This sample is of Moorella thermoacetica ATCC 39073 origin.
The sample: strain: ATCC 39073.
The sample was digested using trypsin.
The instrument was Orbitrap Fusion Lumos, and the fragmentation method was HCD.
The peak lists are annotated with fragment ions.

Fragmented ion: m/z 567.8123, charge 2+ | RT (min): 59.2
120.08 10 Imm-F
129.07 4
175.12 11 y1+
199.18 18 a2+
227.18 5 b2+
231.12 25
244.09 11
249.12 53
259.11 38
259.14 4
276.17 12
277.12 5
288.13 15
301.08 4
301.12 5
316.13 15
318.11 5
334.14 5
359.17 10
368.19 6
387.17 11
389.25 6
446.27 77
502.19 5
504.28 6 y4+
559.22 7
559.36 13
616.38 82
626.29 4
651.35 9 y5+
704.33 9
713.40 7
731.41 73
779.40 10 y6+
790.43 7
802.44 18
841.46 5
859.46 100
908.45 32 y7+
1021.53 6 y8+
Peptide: IIEQFSLER
Conf.: high
Molecular formula: C51H83N13O16; Error: +1.7 ppm; Bonds covered: 6 of 8; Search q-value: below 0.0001; Stretches of unproven order: S6-E8
Probable co-eluting peptide: EFGADGIGLTR [z=2] - y2+ 276.17, b2+ 277.12, b3+ 334.14, y3+ 389.25, y4+ 446.27, y5+ 559.36, y6+ 616.38, y7+ 731.41, y8+ 802.44, y9+ 859.46